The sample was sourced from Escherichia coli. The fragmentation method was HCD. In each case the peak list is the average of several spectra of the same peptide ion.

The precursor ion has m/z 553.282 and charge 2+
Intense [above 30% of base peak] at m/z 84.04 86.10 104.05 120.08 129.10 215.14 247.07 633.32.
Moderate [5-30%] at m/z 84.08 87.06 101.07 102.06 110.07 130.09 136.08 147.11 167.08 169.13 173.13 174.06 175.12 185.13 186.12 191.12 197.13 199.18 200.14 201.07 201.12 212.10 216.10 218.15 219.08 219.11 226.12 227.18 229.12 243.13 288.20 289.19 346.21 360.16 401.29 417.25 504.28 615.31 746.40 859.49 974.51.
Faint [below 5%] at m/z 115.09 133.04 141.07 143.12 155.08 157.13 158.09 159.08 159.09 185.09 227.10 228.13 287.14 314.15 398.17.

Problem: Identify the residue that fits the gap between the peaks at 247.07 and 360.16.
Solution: The observed gap, 113.09, agrees with the residue mass of leucine or isoleucine (L/I), 113.08.

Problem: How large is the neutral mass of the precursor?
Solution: 1104.549 Da, obtained as 2 × (m/z − 1.00728).

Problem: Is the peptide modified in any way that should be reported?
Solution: No, none to report.

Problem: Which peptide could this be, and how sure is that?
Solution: MDLLESAGAAK
Estimated confidence: 99%

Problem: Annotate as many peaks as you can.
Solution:
- 84.04: imm(E-H2O)
- 84.08: imm(K-NH3)
- 86.10: imm(L/I)
- 102.06: imm(E)
- 104.05: imm(M)
- 129.10: y1-H2O
- 130.09: y1-NH3
- 141.07: SA-H2O internal
- 147.11: y1
- 159.08: SA internal
- 199.18: LL-CO internal
- 200.14: y2-H2O
- 201.12: y2-NH3
- 215.14: LE-CO internal
- 216.10: SAG internal
- 218.15: y2
- 219.08: a2
- 227.18: LL internal
- 229.12: DL internal
- 243.13: LE internal
- 247.07: b2
- 287.14: SAGA internal
- 289.19: y3
- 346.21: y4
- 360.16: b3
- 417.25: y5
- 504.28: y6
- 615.31: y7-H2O
- 633.32: y7
- 746.40: y8
- 859.49: y9
- 974.51: y10

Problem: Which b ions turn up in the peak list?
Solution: b2 and b3.

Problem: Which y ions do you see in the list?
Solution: y1, y2, y3, y4, y5, y6, y7, y8, y9 and y10.

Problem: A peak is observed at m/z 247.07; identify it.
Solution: mz=247.07; ion=b2; description=the first 2 residues (MD), charge 1+

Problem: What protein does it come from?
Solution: Glutathione-regulated potassium-efflux system protein KefC (kefC, P03819), residues 453 to 463.